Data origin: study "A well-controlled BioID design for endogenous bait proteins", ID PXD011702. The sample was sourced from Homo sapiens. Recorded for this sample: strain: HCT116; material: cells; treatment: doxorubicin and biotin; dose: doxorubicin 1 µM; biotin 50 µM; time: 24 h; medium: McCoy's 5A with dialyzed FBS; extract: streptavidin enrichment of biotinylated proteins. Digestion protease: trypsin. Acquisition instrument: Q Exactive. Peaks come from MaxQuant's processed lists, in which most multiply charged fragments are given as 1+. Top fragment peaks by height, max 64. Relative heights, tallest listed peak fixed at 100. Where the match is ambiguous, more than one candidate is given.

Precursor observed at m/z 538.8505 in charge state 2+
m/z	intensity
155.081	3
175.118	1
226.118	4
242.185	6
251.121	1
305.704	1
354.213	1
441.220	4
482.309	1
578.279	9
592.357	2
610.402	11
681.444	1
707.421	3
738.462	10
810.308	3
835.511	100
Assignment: LKPGAPLRPK
ID confidence: almost certain
Lower-ranked matches: none
PTMs: none
Calculated monoisotopic mass: 1075.6866 Da
Protein match: Filamin-A (FLNA, P21333)
Organism: Homo sapiens
Annotated peaks: 155.08 internal PG | 226.12 internal PGA | 242.19 b2 | 305.70 y5(2+) | 354.21 internal KPGA | 482.31 y9(2+) | 592.36 internal PGAPLR | 610.40 y5 | 681.44 y6 | 738.46 y7 | 835.51 y8